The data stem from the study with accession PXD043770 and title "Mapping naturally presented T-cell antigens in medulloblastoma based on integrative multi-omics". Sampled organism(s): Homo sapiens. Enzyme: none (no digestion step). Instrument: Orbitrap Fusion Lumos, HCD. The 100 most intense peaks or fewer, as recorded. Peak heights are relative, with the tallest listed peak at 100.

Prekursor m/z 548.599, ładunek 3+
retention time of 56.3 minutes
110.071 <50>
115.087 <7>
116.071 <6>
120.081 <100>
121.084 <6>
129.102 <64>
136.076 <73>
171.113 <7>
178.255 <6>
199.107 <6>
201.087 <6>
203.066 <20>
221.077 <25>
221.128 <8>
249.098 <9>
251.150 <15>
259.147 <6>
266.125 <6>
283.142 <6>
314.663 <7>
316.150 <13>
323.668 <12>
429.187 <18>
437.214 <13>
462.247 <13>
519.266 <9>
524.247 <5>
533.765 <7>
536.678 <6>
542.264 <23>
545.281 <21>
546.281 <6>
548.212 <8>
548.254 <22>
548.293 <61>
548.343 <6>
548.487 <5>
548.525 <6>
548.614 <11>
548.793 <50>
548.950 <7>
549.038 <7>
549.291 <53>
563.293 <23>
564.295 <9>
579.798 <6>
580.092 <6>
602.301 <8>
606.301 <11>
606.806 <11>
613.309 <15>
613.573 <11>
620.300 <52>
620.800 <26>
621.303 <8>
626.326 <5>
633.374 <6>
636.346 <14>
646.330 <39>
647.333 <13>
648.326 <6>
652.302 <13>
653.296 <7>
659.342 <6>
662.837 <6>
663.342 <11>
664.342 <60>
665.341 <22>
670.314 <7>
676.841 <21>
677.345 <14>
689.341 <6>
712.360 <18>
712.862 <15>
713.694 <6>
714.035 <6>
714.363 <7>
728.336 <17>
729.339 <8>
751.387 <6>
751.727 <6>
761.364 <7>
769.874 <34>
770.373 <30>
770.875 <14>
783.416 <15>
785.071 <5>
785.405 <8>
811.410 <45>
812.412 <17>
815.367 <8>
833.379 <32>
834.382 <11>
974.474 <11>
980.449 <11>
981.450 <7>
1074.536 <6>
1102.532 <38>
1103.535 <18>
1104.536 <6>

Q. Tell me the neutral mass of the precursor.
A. 1642.775 Da, calculated as (m/z − 1.00728) × 3.

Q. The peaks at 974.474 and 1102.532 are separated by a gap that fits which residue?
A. The difference is 128.058, which corresponds to glutamine (Q), residue mass 128.059.

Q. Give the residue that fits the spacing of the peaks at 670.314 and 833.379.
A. It works out to 163.065, which fits tyrosine (Y) (residue mass 163.063).

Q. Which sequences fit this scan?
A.
  SRFATTFYQHLADS (confidence 99%)

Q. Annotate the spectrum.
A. 120.08 is immonium F; 136.08 is immonium Y; 664.34 is b6; 620.30 is b10^2; 110.07 is immonium H; 811.41 is b7; 646.33 is b6-H2O; 1102.53 is b9; 769.87 is b13^2; 833.38 is y7; 770.37 is b13^2+i; 620.80 is b10^2+i; 221.08 is y2; 563.29 is b5; 665.34 is b6+i; 676.84 is b11^2; 545.28 is b5-H2O; 203.07 is y2-H2O; 1103.54 is b9+i; 429.19 is YQH internal; 712.36 is b12^2; 812.41 is b7+i; 783.42 is a7; 712.86 is b12^2+i; 251.15 is HL internal; 677.35 is b11^2+i; 636.35 is a6; 770.88 is b13^2+2i; 652.30 is y6-H2O; 462.25 is b4; 647.33 is b6-H2O+i; 437.21 is HLAD internal; 323.67 is b6-H2O^2; 834.38 is y7+i; 980.45 is y8; 974.47 is b8; 564.30 is b5+i; 621.30 is b10^2+2i; 815.37 is y7-H2O; 670.31 is y6; 981.45 is y8+i; 761.36 is b13-NH3^2; 546.28 is b5-H2O+i; 266.13 is QH internal; 121.08 is immonium F+i; 1104.54 is b9+2i; 1074.54 is a9; 524.25 is y5-H2O

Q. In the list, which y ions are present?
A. y2, y6, y7 and y8.

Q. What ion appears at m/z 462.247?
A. m/z 462.247 is assigned as b4, that is, the first 4 residues (SRFA), charge 1+.

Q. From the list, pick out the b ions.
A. b4, b5, b6, b7, b8, b9, b10, b11, b12 and b13.